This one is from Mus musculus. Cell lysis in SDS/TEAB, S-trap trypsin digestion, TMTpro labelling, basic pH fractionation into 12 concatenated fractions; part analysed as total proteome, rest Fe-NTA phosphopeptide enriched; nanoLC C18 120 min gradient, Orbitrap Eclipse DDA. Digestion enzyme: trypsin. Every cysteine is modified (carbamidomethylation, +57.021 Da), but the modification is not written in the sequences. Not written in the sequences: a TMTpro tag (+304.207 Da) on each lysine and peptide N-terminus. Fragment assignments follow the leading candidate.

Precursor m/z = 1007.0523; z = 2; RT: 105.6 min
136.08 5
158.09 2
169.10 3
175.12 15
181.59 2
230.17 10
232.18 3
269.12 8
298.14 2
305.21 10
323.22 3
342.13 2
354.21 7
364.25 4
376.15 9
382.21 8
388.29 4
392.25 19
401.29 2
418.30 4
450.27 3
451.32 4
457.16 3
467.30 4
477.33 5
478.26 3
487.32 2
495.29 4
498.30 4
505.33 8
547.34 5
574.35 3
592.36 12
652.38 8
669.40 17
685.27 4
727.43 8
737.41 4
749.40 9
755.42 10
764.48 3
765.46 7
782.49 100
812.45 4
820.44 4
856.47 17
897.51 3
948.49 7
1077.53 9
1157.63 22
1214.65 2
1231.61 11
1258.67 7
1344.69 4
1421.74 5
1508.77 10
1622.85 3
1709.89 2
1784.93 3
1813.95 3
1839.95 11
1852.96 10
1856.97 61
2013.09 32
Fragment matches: 175.12 [y1]; 401.29 [y3]; 669.40 [y6]; 782.49 [y7]; 897.51 [y8]; 1157.63 [y10]; 1258.67 [y11]; 1421.74 [y12]; 1508.77 [y13]; 392.25 [b1]; 505.33 [b2]; 592.36 [b3]; 755.42 [b4]; 856.47 [b5]; 1231.61 [b8]; 1344.69 [b9]; 158.09 [y1-NH3]; 498.30 [y4-NH3]; 652.38 [y6-NH3]; 765.46 [y7-NH3]; 487.32 [b2-H2O]; 574.35 [b3-H2O]; 737.41 [b4-H2O]; 364.25 [a1]; 477.33 [a2]; 727.43 [a4]; 2013.09 [prec]; 269.12 [internal PGN]; 376.15 [internal PYD]; 382.21 [internal LPGN]; 495.29 [internal PGNLL]; 136.08 [imm(Y)]; 305.21 [whole tag]
ID: SISYTPYDLPGNLLR
Posterior probability: 99%
Close rivals: none close
Monoisotopic mass: 2012.0903 Da; Mass error: -0.1 ppm; From protein: Leucine-rich repeat-containing protein 58 (Lrrc58, Q3UGP9); Location: 269-283